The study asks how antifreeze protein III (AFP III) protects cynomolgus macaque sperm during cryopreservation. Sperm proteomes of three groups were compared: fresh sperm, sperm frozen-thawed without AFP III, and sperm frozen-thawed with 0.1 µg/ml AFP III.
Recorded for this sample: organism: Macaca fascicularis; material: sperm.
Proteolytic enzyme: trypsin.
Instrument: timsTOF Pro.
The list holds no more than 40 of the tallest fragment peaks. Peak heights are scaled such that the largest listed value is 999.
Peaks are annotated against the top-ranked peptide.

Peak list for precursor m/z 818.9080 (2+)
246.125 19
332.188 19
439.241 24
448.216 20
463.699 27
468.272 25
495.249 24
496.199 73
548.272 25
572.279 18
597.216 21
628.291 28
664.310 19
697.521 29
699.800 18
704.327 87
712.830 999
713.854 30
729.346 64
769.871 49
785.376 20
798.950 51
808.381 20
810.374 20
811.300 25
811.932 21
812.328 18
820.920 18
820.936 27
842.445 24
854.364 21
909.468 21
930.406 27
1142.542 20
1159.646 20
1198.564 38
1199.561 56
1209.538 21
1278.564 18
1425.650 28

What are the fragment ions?
332.188 is y3+ +NAK, 495.249 is y4+ +Y, 729.346 is y6+ +SF, 842.445 is y7+ +I, 1198.564 is y11+, 664.310 is y12++ +E, 712.830 is y13++ +P, 1142.542 is b11+, 704.327 is y13-NH3++, 496.199 is internal-PEGPD, 1199.561 is y11+ iso1

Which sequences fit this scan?
VLPEGPDSISFYNAK
ID confidence: secure
Also possible: n/a

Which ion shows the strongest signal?
m/z 712.830 is assigned as y13++, that is, the last 13 residues (PEGPDSISFYNAK), charge 2+.